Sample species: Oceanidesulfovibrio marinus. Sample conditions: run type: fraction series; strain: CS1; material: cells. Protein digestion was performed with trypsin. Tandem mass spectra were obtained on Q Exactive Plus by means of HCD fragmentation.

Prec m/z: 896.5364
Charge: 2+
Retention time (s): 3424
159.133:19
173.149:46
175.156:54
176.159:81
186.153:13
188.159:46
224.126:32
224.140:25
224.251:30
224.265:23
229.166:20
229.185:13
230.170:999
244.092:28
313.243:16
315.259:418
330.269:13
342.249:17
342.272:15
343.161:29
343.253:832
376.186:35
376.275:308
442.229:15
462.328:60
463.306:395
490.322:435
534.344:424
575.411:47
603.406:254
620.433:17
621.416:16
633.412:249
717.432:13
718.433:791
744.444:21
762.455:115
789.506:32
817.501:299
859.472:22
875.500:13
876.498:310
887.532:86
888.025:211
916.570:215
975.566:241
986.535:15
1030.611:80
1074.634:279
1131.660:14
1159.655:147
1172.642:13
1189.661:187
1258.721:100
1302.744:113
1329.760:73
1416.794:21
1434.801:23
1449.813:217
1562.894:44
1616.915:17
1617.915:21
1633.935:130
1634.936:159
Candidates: {"(+229.16)-IFLDVVNEVASK(+229.16)": 0.99}
Mods: a TMT 6/10/11-plex tag on the N-terminus and a TMT 6/10/11-plex tag on K12 | Chemical formula: C77[13C]8H140N16[15N]2O23 | Matched intensity: 90% | Bond coverage: 11 of 11 | From protein: Imidazole glycerol phosphate synthase subunit HisF (hisF, A0ABX6NIH8) | Location: 61-72 | Species: Oceanidesulfovibrio marinus | Neutral mass: 1791.058 Da | Order not shown by the fragments: none
Marked peaks: tag ion 230.170, internal-NE 244.092, a(1) 315.259, internal-VNE 343.161, b(1) 343.253, internal-FLD 376.186, y(1) 376.275, internal-VVNE 442.229, a(2) 462.328, y(2) 463.306, b(2) 490.322, y(3) 534.344, a(3) 575.411, b(3) 603.406, y(4) 633.412, b(4) 718.433, y(5)-H2O 744.444, y(5) 762.455, a(5) 789.506, b(5) 817.501, y(6)-NH3 859.472, y(6) 876.498, precursor-H2O^2+ 887.532, precursor-NH3^2+ 888.025, b(6) 916.570, y(7) 975.566, b(7) 1030.611, y(8) 1074.634, a(8) 1131.660, b(8) 1159.655, y(9)-NH3 1172.642, y(9) 1189.661, b(9) 1258.721, y(10) 1302.744, b(10) 1329.760, b(11) 1416.794, y(11) 1449.813